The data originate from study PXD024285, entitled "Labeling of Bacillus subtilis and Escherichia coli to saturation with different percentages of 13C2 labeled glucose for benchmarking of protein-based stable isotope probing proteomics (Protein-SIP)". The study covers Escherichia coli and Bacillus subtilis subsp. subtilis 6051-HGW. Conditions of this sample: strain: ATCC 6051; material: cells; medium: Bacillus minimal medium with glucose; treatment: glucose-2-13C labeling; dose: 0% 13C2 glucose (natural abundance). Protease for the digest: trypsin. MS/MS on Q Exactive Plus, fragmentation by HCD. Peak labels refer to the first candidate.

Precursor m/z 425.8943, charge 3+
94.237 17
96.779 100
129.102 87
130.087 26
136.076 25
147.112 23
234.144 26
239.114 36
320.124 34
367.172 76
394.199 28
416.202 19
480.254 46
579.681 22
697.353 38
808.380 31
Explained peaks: 129.102 [y1-18], 130.087 [y1-17], 136.076 [imm Y], 147.112 [y1], 239.114 [b2], 367.172 [b3], 480.254 [b4], 697.353 [y6]
Possible sequences:
  THQIVTTQYGK, probability 99%
Mass error: -0.6 ppm
Explained intensity: 56%
Taxon: Bacillus subtilis
Measured neutral mass: 1274.661 Da
Residues the ladder does not order: T1-H2, T6-G10